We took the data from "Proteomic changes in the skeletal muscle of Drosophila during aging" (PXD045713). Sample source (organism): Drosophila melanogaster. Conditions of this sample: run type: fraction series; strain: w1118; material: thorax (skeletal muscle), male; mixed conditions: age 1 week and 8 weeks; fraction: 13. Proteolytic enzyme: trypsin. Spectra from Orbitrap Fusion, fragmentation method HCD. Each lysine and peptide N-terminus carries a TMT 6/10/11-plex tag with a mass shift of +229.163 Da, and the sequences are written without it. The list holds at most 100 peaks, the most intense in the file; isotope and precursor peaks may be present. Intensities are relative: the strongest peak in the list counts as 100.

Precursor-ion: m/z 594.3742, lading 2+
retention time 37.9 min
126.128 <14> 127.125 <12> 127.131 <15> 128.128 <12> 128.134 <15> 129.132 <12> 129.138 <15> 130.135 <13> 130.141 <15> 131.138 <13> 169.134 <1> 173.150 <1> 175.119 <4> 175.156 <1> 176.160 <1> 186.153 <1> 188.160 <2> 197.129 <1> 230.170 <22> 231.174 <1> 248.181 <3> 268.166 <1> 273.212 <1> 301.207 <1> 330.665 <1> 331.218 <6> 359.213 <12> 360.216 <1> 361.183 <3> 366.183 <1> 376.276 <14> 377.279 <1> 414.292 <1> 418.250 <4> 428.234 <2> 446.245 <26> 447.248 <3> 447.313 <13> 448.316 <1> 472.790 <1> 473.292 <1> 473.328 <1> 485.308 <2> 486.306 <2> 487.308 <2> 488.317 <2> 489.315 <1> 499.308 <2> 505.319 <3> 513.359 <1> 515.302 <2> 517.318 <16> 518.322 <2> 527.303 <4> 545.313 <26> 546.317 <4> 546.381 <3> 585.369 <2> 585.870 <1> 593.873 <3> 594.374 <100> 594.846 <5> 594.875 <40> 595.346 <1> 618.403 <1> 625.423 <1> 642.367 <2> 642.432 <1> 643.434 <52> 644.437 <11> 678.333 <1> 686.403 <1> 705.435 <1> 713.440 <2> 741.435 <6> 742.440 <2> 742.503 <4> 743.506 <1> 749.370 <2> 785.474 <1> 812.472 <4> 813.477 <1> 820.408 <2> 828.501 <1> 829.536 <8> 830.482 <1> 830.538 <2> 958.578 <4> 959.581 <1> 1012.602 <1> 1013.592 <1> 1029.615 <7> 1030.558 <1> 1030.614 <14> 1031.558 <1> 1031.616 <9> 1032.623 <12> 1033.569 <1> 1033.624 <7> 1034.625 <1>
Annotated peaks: y1 at 376.28, y2 at 447.31, y3 at 546.38, y4 at 643.43, y5 at 742.50, y6 at 829.54, b1 at 359.21, b2 at 446.25, b3 at 545.31, b4 at 642.37, b5 at 741.44, b6 at 812.47, y4-H2O at 625.42, b2-H2O at 428.23, b3-H2O at 527.30, a1 at 331.22, a2 at 418.25, a3 at 517.32, a5 at 713.44, parent-H2O++ at 585.37, parent++ at 594.37, internal-VP-CO at 169.13, internal-VP at 197.13, internal-PVA at 268.17, intact tag at 230.17, tag reporter at 126.13, tag reporter at 127.13, tag reporter at 127.13, tag reporter at 128.13, tag reporter at 128.13, tag reporter at 129.13, tag reporter at 129.14, tag reporter at 130.14, tag reporter at 130.14, tag reporter at 131.14, intact tag 13C at 231.17, b1 13C at 360.22, y1 13C at 377.28, b2 13C at 447.25, y2 13C at 448.32, a3 13C at 518.32, b3 13C at 546.32, parent-H2O++ 13C at 585.87, parent++ 13C at 594.88, y4 13C at 644.44, b5 13C at 742.44, y5 13C at 743.51, b6 13C at 813.48, y6 13C at 830.54
Assignment: ESVPVAK
P(correct): 99%
Other possibilities: nothing close
Elemental formula: C48[13C]8H96N10[15N]2O15
Calculated monoisotopic mass: 1186.7327 Da
Mass error: +0.9 ppm
Bonds covered: 6 of 6
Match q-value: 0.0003
Observed mass: 1186.734 Da